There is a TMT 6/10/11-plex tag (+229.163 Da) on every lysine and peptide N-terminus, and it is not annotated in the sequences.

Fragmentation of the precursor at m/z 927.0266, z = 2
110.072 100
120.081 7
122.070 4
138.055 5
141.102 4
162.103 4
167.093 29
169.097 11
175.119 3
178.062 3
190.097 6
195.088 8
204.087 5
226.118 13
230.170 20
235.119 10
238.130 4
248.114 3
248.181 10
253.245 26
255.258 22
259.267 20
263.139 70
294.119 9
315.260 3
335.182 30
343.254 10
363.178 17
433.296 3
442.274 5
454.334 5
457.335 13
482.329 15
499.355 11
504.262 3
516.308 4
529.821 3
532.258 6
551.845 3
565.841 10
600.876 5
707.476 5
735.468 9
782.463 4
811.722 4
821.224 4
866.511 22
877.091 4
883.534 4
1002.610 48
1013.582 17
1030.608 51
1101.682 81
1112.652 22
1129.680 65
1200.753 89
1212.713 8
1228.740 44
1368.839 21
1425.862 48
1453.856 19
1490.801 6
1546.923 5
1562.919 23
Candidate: LRPGVMFVVPAGHPF
How sure: confident, 99%
Modified residues: only the fixed ones
Molecular formula: C86[13C]4H138N21[15N]O18S
Calculated monoisotopic mass: 1852.0385 Da
Precursor error: +0.1 ppm
Explained intensity: 75%
Protein: p54 protein (p54, O49927)
Position in protein: 388-402
Species: Pisum sativum
Neutral mass: 1852.039 Da
Cleavage: one end was not made by the enzyme
Order taken from the database: P3-M6, P10-G12, P14-F15
Matched peaks:
263.139 → y2 +PF
343.254 → b1 +L
499.355 → b2 +R
883.534 → b6
1030.608 → b7 +F
1129.680 → b8 +V
1228.740 → b9 +V
1453.856 → b12 +PAG
482.329 → b2-NH3
735.468 → b5-NH3
866.511 → b6-NH3
1013.582 → b7-NH3
1112.652 → b8-NH3
315.260 → a1
1002.610 → a7
1101.682 → a8
1200.753 → a9
1425.862 → a12
141.102 → internal PA-CO
167.093 → internal GH-CO
169.097 → internal PA
195.088 → internal GH
226.118 → internal PAG
235.119 → internal HP
363.178 → internal PAGH
532.258 → internal PGVMF
110.072 → imm. H
120.081 → imm. F
230.170 → tag ion

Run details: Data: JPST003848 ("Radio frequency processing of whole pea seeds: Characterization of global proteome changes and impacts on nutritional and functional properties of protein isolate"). organism=Lathyrus oleraceus subsp. oleraceus. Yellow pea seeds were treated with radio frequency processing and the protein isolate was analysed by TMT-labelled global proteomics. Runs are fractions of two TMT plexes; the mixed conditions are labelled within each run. The sample: material: seed protein isolate. Digestion was done with trypsin. The mass spectrometer was Q Exactive.